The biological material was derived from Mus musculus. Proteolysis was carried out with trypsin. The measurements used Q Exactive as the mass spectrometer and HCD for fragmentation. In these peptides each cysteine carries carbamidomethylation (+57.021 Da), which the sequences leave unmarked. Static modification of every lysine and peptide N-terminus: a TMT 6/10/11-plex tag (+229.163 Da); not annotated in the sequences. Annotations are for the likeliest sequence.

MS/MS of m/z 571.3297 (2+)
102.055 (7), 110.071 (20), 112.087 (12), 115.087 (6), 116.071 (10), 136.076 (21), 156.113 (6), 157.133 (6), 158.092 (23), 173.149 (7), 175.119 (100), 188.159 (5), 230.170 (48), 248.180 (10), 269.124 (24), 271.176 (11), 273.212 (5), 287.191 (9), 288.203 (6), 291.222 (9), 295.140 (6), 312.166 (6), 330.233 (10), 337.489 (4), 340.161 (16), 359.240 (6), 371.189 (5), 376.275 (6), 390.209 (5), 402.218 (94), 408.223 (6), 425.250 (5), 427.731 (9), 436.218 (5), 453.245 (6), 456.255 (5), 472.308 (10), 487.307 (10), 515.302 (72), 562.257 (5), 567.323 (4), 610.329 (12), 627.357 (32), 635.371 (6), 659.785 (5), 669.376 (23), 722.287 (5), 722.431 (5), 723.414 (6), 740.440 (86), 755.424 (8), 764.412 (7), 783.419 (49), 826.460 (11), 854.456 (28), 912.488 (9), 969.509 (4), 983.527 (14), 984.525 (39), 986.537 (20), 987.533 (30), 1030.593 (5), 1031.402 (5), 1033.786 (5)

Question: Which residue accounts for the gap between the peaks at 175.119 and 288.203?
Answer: Delta = 113.084; match: leucine or isoleucine (L/I) (residue mass 113.084).

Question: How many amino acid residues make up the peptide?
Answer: Residue count: 9.

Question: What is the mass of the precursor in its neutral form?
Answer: 1140.645 Da, found by subtracting 1.00728 from the m/z and multiplying the difference by 2.

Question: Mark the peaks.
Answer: 112.09 is Imm-R-NH3; 158.09 is y1-NH3; 175.12 is y1; 230.17 is cleaved tag; 269.12 is PGN internal; 271.18 is y2-NH3; 287.19 is b1; 288.20 is y2; 340.16 is PGNA internal; 359.24 is y3; 402.22 is b2; 453.25 is PGNAL internal; 456.26 is y4-NH3; 487.31 is a3; 515.30 is b3; 610.33 is y6-NH3; 627.36 is y6; 669.38 is b5; 723.41 is y7-NH3; 740.44 is y7; 755.42 is a6; 783.42 is b6; 826.46 is a7; 854.46 is b7

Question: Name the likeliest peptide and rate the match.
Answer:
#1 GDLPGNALR | 99%

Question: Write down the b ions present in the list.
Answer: b1, b2, b3, b5, b6 and b7.

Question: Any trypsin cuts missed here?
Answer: None present.

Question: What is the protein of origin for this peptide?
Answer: Protein O-mannosyl-transferase TMEM260 (Tmem260, Q8BMD6), residues 436 to 444.

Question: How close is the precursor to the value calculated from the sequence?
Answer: m/z (calc) = 571.3300; error = -0.5 ppm.